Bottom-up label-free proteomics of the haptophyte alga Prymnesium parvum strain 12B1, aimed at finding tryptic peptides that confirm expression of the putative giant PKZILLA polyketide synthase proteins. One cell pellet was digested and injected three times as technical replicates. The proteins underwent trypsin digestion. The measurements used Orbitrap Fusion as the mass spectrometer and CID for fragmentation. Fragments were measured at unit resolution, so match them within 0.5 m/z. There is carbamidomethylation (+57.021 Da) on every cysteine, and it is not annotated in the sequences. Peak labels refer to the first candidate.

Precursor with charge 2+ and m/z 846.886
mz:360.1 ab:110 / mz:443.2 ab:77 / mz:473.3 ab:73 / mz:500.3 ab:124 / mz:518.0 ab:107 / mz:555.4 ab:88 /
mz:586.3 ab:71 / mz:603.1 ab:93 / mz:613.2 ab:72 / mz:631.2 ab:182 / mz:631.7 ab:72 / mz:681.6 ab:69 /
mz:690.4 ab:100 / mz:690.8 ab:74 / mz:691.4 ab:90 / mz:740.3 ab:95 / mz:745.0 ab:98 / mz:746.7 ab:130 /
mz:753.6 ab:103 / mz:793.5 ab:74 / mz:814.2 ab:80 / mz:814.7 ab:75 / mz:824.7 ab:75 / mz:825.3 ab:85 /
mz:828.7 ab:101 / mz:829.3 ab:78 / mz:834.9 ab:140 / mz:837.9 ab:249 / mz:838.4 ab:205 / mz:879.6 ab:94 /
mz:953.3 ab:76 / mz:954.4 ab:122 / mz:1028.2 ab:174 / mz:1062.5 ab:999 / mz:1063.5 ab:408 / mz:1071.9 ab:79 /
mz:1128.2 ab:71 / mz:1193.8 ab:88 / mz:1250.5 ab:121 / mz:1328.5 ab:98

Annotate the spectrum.
  1062.5 y9
  1063.5 y9 iso1
  837.9 p-H2O 2+
  631.2 b6
  746.7 y13 2+
  500.3 b5
  1250.5 y11
  360.1 y3
  690.4 y12 2+
  603.1 a6
  1193.8 y10
  829.3 a8
  443.2 b4
  473.3 y4
  613.2 b6-H2O
  586.3 y5-H2O

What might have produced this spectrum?
  AEIEGMPETMMLGQR, confident

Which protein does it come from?
Trafficking protein particle complex subunit 8 (AB1Y20_001120, A0AB34K6S9), residues 803 to 817.

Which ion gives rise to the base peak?
The annotation at m/z 1062.5 is y9, which stands for the last 9 residues (PETMMLGQR), charge 1+.

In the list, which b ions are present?
b4, b5 and b6.